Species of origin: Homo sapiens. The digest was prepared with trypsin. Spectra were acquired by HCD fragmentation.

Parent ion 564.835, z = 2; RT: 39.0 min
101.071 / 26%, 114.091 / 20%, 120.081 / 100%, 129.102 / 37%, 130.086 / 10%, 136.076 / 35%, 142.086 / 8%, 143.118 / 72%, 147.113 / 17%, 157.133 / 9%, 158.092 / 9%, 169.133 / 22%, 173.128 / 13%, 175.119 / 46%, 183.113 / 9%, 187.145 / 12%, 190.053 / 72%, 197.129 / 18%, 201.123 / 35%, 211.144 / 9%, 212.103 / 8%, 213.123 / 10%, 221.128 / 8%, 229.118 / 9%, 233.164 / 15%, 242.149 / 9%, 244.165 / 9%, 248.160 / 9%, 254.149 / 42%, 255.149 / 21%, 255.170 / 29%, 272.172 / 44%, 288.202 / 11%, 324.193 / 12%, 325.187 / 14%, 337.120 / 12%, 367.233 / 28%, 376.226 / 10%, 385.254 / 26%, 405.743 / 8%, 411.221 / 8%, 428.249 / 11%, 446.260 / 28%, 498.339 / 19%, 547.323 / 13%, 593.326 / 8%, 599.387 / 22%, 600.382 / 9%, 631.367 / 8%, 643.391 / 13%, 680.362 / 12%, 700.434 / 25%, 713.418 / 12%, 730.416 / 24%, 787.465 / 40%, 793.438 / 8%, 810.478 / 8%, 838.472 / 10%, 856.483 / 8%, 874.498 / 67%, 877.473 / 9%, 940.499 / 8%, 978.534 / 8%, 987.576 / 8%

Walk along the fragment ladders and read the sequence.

For the precursor at m/z 564.835 in charge state 2+, the neutral mass is 1127.655 Da.

y series, C-terminal end first, starting from the mass of water plus a proton (19.018):
y1 175.119: +156.101 = R
y2 272.172: +97.053 = P
y3 385.254: +113.082 = L/I
y4 498.339: +113.085 = L/I
y5 599.387: +101.048 = T
y6 700.434: +101.047 = T
y7 787.465: +87.031 = S
y8 874.498: +87.033 = S
y9 987.576: +113.078 = L/I
Taking the last y ion from MH+ leaves 141.09 = V with the terminal +42.01

Starting from a proton (1.007), the b series reads from the N-terminus:
b1 142.086: +141.079 = V with the terminal +42.01
b2 255.170: +113.084 = L/I

With a calculated mass of 1127.655 Da, [+42.0106]-VLSSTTLLPR is the matched peptide. Note that the steps do not separate L from I.

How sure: firm, 99%
Ions assigned:
114.091  a1
142.086  b1
158.092  y1-NH3
175.119  y1
255.170  b2
272.172  y2
324.193  b3-H2O
385.254  y3
411.221  b4-H2O
498.339  y4
599.387  y5
700.434  y6
787.465  y7
856.483  y8-H2O
874.498  y8
987.576  y9